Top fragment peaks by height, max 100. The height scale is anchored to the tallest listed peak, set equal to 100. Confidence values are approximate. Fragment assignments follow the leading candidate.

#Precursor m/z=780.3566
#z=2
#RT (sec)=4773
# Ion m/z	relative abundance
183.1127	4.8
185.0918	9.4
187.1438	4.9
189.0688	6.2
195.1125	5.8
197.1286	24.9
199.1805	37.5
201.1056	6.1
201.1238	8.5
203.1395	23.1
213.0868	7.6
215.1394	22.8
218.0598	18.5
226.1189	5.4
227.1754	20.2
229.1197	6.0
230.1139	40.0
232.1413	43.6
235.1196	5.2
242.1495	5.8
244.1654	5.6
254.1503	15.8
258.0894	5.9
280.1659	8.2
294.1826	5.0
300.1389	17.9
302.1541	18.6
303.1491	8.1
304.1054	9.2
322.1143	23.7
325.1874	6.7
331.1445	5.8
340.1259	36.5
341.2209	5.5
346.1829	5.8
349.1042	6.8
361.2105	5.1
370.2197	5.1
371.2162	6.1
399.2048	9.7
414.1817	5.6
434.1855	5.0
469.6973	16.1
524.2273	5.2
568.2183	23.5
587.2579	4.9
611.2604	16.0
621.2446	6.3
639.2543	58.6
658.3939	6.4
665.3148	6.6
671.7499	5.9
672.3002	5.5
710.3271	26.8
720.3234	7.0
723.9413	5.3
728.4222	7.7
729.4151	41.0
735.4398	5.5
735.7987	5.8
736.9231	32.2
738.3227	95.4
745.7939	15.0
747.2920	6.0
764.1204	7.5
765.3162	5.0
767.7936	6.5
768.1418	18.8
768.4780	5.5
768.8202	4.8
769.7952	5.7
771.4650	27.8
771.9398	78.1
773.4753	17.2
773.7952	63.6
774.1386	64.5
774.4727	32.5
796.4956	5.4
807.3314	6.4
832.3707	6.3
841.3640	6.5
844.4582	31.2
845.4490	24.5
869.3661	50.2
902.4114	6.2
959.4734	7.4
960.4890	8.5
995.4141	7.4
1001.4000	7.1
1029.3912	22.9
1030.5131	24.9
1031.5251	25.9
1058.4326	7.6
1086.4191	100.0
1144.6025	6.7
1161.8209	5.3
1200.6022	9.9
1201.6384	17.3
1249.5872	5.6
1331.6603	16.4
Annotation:
ion	m/z
y(2)	203.1395
y(4)	361.2105
b(3)	340.1259
b(5)	568.2183
b(6)	639.2543
b(7)	738.3227
b(8)	869.3661
b(9)	1029.3912
b(10)	1086.4191
y(3)-H2O	242.1495
b(3)-H2O	322.1143
b(6)-H2O	621.2446
b(7)-H2O	720.3234
a(6)	611.2604
a(7)	710.3271
a(9)	1001.4000
internal TGA	230.1139
internal PMA	300.1389
internal MAV	302.1541
internal C[Carbamidomethyl]GI	331.1445
internal PMAV	399.2048
Assignment: DSHPMAVMC[Carbamidomethyl]GITGAL (prob. 99%)
Mods: carbamidomethylation on C9; Precursor mass error: +2.8 ppm; Intensity explained: 36%; Bond coverage: 9 of 14; Observed mass: 1558.699 Da; Cleavage: one end was not made by the enzyme

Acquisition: Proteomics of empty E. coli prey bdelloplasts left after predation by a Bdellovibrio bacteriovorus mutant lacking the MIDAS adhesin gene bd0875. The aim was to show that predator proteins secreted during failed invasion remain in the dead prey. A single enriched sample was analysed. Experimental condition: organism: Escherichia coli prey with Bdellovibrio bacteriovorus predator; strain: B. bacteriovorus HD100 Δbd0875 on E. coli S17-1; material: empty bdelloplasts enriched by Percoll gradient; genotype: predator deletion of bd0875 (MIDAS adhesin). The peptides result from digestion with trypsin. The measurements used Q Exactive as the mass spectrometer and HCD for fragmentation.